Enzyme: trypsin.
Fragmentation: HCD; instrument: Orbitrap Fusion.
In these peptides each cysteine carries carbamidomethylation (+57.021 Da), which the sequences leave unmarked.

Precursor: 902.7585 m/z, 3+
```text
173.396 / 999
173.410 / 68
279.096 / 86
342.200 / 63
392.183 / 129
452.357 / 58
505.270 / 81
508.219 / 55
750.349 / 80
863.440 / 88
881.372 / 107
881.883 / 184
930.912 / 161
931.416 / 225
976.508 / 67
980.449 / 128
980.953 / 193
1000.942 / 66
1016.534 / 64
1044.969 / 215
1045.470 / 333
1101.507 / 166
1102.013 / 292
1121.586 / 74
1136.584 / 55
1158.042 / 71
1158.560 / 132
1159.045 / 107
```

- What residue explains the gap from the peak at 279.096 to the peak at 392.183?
  Observed difference: 113.087. Matching residue: leucine or isoleucine (L/I). Residue mass: 113.084.

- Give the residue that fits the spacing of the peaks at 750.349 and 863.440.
  Peak-to-peak difference 113.091; matches leucine or isoleucine (L/I), residue mass 113.084.

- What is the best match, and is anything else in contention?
  YDLLLEVVCEDDEHLLELMSDR (0.99)

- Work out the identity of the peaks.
  y4 = 508.219; y6 = 750.349; y7 = 863.440; y8 = 976.508; y14++ = 881.372; y15++ = 930.912; y16++ = 980.449; y17++ = 1044.969; y18++ = 1101.507; y19++ = 1158.042; b2 = 279.096; b3 = 392.183; b4 = 505.270; y15++ iso1 = 931.416; y16++ iso1 = 980.953; y17++ iso1 = 1045.470; y18++ iso1 = 1102.013